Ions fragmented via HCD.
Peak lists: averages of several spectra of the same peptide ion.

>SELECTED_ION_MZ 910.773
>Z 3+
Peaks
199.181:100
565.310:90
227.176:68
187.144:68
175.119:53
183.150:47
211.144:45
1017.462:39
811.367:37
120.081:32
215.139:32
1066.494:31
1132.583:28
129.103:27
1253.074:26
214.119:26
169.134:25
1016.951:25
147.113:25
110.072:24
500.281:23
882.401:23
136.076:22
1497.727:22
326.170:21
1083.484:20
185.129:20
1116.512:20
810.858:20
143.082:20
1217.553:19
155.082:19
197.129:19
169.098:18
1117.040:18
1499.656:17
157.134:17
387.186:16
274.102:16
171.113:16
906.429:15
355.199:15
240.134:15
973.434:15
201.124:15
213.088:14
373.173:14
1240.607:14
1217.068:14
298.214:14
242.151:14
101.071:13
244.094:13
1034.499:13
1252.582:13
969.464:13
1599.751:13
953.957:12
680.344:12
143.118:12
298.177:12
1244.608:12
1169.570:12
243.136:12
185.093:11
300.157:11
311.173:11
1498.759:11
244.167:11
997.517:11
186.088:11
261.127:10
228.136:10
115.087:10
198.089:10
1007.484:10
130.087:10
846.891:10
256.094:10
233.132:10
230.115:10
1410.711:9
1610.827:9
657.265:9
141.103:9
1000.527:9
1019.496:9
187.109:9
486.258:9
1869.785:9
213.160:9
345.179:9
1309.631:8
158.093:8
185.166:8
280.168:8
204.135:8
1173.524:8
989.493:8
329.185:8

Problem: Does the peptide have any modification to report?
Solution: Yes, the peptide has a sodium ion in place of a proton on D11.

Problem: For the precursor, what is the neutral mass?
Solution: Computed: 2729.297 Da. Method: (m/z − 1.00728) × 3.

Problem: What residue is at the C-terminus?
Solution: Arginine (R)

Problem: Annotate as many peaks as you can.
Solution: 175.119 y1 +R, 565.310 y5, 680.344 y6 +D, 811.367 y7 +M, 882.401 y8 +A, 969.464 y9 +S, 1083.484 y10 +N, 1499.656 y14, 973.434 y18++, 1016.951 y19++ +S, 1066.494 y20++ +V, 1173.524 y22++ +DV, 1217.068 y23++ +S, 1252.582 y24++ +A, 227.176 b2 +IL, 298.214 b3 +A, 500.281 b5 +SD, 1132.583 b11, 158.093 y1-NH3, 199.181 a2, 256.094 internal-ASD-H2O, 274.102 internal-ASD, 280.168 internal-SPL-H2O, 298.177 internal-SPL, 373.173 internal-ASDV, 387.186 internal-LASD, 120.081 imm F, 136.076 imm Y, 1017.462 y19++ 13C, 1217.553 y23++ 13C, 1253.074 y24++ 13C

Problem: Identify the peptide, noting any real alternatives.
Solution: {"ILASDVVSPLDVPGFDNSAMDGYAVR + a sodium ion in place of a proton (+21.982 Da) (site open)": "99%"}

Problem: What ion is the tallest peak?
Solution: m/z: 199.181 | Ion: a2 | Description: the first 2 residues (IL), charge 1+, minus CO